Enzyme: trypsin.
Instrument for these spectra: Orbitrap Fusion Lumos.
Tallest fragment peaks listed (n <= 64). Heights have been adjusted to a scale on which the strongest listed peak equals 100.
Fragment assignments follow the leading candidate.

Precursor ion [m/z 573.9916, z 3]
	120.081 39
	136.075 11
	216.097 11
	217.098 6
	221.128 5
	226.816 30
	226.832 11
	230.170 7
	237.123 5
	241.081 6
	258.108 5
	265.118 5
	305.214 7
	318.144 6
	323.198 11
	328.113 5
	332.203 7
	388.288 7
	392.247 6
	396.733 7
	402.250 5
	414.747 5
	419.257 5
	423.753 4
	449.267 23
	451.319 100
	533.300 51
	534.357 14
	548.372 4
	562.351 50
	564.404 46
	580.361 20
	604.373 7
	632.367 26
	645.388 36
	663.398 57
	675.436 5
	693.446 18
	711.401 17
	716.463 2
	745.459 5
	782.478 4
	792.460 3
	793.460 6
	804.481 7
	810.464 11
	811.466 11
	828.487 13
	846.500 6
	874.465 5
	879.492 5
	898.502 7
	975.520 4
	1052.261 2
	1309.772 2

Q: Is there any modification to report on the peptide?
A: Yes, report a TMTpro tag on the N-terminus and a TMTpro tag on K9.

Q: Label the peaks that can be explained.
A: 451.319 = y1, 533.300 = b2, 562.351 = y2-H2O, 632.367 = b3, 580.361 = y2, 711.401 = y3, 828.487 = b5-H2O, 136.075 = imm(Y), 604.373 = a3, 305.214 = cleaved tag, 846.500 = b5, 419.257 = b1, 265.118 = int(TY), 745.459 = b4, 237.123 = int(TY-CO), 874.465 = y4, 975.520 = y5

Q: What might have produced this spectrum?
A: (tmtpro)-NNVITYMEK(tmtpro), probability 0.99

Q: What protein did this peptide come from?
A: AMP-ligase (Bd3151, Q6MIK4), residues 249 to 257.

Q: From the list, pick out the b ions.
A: b1, b2, b3, b4 and b5.

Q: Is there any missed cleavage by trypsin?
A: No, none.